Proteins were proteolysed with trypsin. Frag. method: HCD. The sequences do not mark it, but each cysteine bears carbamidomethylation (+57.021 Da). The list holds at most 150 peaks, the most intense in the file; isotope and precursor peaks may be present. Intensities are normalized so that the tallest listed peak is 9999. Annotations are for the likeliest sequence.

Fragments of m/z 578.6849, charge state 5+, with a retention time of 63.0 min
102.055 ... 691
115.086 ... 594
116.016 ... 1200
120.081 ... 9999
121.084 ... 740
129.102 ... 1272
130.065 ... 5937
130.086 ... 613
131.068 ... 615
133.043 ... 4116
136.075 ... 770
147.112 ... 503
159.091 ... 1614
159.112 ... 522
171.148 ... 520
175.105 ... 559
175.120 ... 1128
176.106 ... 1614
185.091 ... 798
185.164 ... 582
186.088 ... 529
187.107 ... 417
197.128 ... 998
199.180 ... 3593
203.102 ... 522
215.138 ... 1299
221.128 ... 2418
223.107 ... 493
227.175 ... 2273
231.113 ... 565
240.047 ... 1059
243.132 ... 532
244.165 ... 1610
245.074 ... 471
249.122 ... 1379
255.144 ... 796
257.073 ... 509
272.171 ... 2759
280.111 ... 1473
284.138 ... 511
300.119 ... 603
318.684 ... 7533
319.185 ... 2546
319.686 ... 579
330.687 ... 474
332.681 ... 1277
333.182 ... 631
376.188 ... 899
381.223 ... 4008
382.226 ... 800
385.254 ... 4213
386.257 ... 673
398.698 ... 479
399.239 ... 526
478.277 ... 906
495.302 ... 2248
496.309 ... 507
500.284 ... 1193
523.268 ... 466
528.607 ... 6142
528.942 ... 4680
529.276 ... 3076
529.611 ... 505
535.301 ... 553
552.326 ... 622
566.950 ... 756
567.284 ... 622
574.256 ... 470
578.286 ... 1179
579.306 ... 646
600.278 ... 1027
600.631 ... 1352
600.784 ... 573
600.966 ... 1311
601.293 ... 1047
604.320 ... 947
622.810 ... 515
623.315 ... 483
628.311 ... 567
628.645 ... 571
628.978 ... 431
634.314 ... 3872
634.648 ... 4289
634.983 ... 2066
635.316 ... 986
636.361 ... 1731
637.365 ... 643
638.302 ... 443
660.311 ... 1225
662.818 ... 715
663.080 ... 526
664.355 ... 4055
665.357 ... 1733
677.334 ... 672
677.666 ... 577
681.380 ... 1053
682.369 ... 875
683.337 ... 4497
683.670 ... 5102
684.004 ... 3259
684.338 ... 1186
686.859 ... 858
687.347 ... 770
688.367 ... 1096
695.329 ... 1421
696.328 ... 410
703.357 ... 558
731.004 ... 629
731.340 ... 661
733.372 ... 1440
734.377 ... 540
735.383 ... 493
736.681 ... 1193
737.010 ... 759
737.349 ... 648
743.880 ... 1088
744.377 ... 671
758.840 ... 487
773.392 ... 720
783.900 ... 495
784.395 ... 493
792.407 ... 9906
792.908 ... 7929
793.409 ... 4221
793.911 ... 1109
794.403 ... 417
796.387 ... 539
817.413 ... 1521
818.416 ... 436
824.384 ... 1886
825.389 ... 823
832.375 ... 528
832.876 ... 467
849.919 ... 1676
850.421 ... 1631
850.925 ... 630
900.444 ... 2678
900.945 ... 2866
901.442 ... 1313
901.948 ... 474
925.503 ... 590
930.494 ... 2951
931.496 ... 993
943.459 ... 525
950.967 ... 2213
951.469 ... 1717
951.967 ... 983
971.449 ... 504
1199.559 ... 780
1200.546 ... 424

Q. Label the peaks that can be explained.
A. 175.120: y1, 272.171: y2, 385.254: y3, 500.284: y4, 660.311: y5, 773.392: y6, 622.810: y9++, 686.859: y10++, 743.880: y11++, 792.407: y12++, 528.607: y12+++, 849.919: y13++, 566.950: y13+++, 900.444: y14++, 600.631: y14+++, 950.967: y15++, 634.314: y15+++, 683.337: y16+++, 736.681: y17+++, 243.132: b2, 682.369: b5, 255.144: y2-NH3, 783.900: y12-NH3++, 381.223: b3-H2O, 478.277: b4-H2O, 664.355: b5-H2O, 332.681: b5-H2O++, 824.384: b6-H2O, 971.449: b7-H2O, 102.055: a1, 215.138: a2, 185.091: internal TT-H2O, 203.102: internal TT, 221.128: internal FT-CO, 231.113: internal FT-H2O, 249.122: internal FT, 284.138: internal PW, 120.081: F immonium, 133.043: C(cam) immonium, 159.091: W immonium, 121.084: F immonium iso1, 333.182: b5-H2O++ iso1, 382.226: b3-H2O iso1, 386.257: y3 iso1, 528.942: y12+++ iso1, 529.276: y12+++ iso2, 529.611: y12+++ iso3, 567.284: y13+++ iso1, 600.966: y14+++ iso1, 623.315: y9++ iso1, 634.648: y15+++ iso1, 634.983: y15+++ iso2, 635.316: y15+++ iso3, 665.357: b5-H2O iso1, 683.670: y16+++ iso1, 684.004: y16+++ iso2, 684.338: y16+++ iso3, 737.010: y17+++ iso1, 737.349: y17+++ iso2, 744.377: y11++ iso1, 784.395: y12-NH3++ iso1, 792.908: y12++ iso1, 793.409: y12++ iso2, 793.911: y12++ iso3, 825.389: b6-H2O iso1, 850.421: y13++ iso1, 850.925: y13++ iso2, 900.945: y14++ iso1, 901.442: y14++ iso2, 901.948: y14++ iso3, 951.469: y15++ iso1, 951.967: y15++ iso2

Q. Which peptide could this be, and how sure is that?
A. ELRPWCFTTDPNKRWELCDIPR
Confidence in the match: very strong

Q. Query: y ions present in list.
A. y1, y2, y3, y4, y5, y6, y9, y10, y11, y12, y13, y14, y15, y16 and y17.

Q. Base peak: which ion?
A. Assignment for m/z 120.081: F immonium, i.e. the immonium ion of phenylalanine.

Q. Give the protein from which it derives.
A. Plasminogen (PLG, P00747), residues 240 to 261.